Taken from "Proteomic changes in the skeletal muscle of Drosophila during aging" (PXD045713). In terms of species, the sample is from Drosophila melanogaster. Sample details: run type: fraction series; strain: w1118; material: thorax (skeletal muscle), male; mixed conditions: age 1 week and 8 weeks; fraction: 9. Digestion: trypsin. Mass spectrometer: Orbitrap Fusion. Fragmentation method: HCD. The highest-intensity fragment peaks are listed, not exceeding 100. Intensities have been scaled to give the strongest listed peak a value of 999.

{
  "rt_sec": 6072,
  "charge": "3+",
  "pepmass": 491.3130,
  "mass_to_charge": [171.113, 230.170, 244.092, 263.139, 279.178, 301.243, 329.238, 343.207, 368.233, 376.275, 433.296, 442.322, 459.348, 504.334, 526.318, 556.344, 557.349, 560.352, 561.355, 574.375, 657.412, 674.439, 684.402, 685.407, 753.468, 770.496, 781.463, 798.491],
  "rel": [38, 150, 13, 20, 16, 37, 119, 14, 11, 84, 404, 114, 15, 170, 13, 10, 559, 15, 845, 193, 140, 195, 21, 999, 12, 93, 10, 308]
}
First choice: (+229.16)-VLDQILGAGK(+229.16)
Certainty: 99%
Alternatives: nothing close
PTMs: a TMT 6/10/11-plex tag on the N-terminus and a TMT 6/10/11-plex tag on K10
Molecular formula: C61[13C]8H120N14[15N]2O18
Calculated mass: 1470.9176 Da
Share of listed intensity explained: 93%
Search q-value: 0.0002
Protein's organism: Drosophila melanogaster
Observed mass: 1470.917 Da
Peak identities: [(171.11, "internal-LG"), (230.17, "tag ion"), (244.09, "internal-DQ"), (301.24, "a1"), (329.24, "b1"), (376.28, "y1"), (433.30, "y2"), (442.32, "b2"), (504.33, "y3"), (557.35, "b3"), (561.36, "y4"), (657.41, "y5-NH3"), (674.44, "y5"), (685.41, "b4"), (770.50, "y6-NH3"), (781.46, "b5-NH3"), (798.49, "b5")]